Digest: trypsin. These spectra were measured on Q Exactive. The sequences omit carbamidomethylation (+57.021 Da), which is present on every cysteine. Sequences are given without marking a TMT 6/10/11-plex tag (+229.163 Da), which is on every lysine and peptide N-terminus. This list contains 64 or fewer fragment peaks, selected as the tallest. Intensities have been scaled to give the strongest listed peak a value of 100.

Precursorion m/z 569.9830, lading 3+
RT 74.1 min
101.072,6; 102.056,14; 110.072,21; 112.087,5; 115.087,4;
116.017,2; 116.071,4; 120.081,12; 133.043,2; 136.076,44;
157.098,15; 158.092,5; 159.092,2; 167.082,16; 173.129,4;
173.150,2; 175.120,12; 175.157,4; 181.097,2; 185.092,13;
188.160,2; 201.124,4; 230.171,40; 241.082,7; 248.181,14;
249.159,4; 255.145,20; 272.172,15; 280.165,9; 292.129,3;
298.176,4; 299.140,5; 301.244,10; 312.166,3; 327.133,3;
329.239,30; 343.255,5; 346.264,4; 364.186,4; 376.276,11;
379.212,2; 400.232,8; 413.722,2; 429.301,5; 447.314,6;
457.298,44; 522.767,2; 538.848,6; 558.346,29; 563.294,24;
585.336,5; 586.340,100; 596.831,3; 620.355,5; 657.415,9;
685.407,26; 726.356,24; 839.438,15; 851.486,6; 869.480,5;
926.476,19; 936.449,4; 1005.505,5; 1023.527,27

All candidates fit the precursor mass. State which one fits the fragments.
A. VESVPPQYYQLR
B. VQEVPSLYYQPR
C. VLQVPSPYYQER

Answer: B

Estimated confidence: firm
Fragment matches: 101.072 -> Q immonium, 102.056 -> E immonium, 112.087 -> R-NH3 immonium, 136.076 -> Y immonium, 157.098 -> PS-CO internal, 158.092 -> y1-NH3, 167.082 -> PS-H2O internal, 173.129 -> SL-CO internal, 175.120 -> y1, 185.092 -> PS internal, 201.124 -> SL internal, 230.171 -> intact tag, 255.145 -> y2-NH3, 272.172 -> y2, 280.165 -> PSL-H2O internal, 292.129 -> YQ internal, 298.176 -> PSL internal, 299.140 -> YY-CO internal, 301.244 -> a1, 327.133 -> YY internal, 329.239 -> b1, 364.186 -> SLY internal, 400.232 -> y3, 429.301 -> a2, 457.298 -> b2, 558.346 -> a3, 563.294 -> y4, 586.340 -> b3, 657.415 -> a4, 685.407 -> b4, 726.356 -> y5, 839.438 -> y6, 851.486 -> b6-H2O, 926.476 -> y7, 1023.527 -> y8